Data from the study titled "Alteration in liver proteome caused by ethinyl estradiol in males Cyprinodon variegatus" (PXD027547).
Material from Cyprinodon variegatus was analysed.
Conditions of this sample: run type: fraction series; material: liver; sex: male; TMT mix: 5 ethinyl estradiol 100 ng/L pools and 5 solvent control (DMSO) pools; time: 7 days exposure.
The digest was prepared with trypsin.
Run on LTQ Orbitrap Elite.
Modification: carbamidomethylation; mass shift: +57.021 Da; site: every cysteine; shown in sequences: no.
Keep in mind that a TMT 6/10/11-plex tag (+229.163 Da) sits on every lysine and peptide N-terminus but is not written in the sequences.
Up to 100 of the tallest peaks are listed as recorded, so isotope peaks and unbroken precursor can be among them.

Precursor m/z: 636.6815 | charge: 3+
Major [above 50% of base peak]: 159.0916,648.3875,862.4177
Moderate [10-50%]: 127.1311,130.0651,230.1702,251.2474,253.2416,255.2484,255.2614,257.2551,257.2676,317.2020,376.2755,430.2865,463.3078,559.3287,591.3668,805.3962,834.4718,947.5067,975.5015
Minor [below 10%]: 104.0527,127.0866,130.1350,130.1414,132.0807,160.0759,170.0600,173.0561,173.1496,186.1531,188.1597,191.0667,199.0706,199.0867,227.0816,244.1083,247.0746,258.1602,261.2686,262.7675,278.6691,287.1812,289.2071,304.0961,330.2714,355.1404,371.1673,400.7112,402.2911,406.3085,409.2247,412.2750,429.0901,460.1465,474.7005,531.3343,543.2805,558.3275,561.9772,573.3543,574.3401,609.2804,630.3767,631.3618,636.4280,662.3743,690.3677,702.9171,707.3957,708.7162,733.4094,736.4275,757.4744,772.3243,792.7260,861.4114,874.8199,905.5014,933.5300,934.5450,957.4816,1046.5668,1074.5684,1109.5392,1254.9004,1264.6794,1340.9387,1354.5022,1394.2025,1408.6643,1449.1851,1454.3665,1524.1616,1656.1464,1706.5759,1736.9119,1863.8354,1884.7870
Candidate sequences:
1) SIEMDGLVWGQSK, probability 99%
Precursor mass error: -0.1 ppm | Explained intensity: 71% | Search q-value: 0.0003 | Protein match: Elongation factor 1-beta (A0A3Q2EGB0) | Residues: 240-252 | Organism: Cyprinodon variegatus | Measured neutral mass: 1907.023 Da | Order taken from the database: none
Ion assignments: 104.0527 imm M; 127.1311 reporter ion; 130.1350 reporter ion; 130.1414 reporter ion; 159.0916 imm W; 173.0561 internal-DG; 230.1702 cleaved tag; 244.1083 internal-WG; 247.0746 internal-MD; 287.1812 y3-H2O^2+; 289.2071 a1; 304.0961 internal-MDG; 317.2020 b1; 376.2755 y1; 402.2911 a2; 409.2247 y5-NH3^2+; 412.2750 b2-H2O; 430.2865 b2; 463.3078 y2; 531.3343 a3; 559.3287 b3; 573.3543 y3-H2O; 574.3401 y3-NH3; 591.3668 y3; 630.3767 y4-H2O; 631.3618 y4-NH3; 648.3875 y4; 662.3743 a4; 690.3677 b4; 805.3962 b5; 834.4718 y5; 862.4177 b6; 933.5300 y6; 947.5067 a7; 975.5015 b7; 1074.5684 b8